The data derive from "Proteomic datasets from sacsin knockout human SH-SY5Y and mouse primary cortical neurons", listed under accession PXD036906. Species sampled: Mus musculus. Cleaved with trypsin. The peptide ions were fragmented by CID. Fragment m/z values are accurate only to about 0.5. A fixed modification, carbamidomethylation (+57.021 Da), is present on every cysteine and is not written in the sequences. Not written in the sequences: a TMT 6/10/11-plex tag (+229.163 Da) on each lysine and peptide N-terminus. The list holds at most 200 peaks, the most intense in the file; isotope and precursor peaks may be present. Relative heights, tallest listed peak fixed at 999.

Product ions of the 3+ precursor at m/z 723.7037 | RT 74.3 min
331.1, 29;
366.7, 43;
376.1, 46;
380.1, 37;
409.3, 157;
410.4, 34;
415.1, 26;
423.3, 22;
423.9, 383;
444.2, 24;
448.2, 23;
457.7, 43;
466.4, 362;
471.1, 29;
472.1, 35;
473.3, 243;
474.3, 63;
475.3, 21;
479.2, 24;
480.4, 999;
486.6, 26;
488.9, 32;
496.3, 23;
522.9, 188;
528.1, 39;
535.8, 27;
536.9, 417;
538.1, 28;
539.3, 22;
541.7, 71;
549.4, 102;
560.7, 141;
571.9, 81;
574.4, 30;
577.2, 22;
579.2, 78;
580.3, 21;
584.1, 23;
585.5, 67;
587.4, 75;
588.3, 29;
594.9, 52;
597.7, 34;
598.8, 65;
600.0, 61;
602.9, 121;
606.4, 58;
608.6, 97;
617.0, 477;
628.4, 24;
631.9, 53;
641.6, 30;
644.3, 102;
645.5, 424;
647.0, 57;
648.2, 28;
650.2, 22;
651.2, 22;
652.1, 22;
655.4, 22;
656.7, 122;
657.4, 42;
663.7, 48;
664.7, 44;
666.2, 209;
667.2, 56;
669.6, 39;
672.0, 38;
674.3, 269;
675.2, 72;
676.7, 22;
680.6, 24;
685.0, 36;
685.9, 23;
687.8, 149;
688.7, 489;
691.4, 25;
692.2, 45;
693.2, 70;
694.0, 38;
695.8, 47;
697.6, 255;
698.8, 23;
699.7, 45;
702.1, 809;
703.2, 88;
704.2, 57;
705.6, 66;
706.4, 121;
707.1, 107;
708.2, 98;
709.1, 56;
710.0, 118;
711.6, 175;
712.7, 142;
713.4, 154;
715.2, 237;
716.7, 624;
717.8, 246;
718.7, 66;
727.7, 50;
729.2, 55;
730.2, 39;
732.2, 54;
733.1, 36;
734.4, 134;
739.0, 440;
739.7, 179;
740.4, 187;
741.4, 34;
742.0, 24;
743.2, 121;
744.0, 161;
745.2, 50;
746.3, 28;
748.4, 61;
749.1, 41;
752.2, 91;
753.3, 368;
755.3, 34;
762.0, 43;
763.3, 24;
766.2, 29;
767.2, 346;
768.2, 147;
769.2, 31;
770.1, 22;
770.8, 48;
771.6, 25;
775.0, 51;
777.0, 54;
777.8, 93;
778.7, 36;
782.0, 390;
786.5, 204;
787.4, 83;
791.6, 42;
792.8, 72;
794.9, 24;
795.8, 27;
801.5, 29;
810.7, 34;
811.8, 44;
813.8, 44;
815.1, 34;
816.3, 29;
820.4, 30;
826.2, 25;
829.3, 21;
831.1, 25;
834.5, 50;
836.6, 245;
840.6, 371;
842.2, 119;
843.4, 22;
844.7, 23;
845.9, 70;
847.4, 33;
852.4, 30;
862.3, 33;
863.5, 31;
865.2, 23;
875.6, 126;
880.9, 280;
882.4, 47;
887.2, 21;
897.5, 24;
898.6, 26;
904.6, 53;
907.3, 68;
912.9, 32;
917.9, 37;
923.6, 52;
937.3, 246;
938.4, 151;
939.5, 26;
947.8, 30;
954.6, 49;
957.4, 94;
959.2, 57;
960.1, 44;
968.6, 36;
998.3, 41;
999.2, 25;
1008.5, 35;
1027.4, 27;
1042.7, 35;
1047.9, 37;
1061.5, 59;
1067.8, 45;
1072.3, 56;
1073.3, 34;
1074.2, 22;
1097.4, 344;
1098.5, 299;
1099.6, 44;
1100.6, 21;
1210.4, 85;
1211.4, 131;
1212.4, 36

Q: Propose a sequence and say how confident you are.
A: YSHDNIICGITSVAFSR (0.99)

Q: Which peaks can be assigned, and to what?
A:
579.2	y5+
666.2	y6+
767.2	y7+
937.3	y9+
1097.4	y10+
549.4	y10++
1210.4	y11+
732.2	b4+
423.9	b5++
536.9	b7++
645.5	b9++
702.1	b10++
752.2	b11++
880.9	b14++
617.0	b8++ or b3+
580.3	y5+ M+1
667.2	y6+ M+1
768.2	y7+ M+1
938.4	y9+ M+1
1098.5	y10+ M+1

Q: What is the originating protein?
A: Guanine nucleotide-binding protein G(I)/G(S)/G(T) subunit beta-2 (Gnb2, P62880), residues 264 to 280.

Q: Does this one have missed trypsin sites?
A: No missed sites.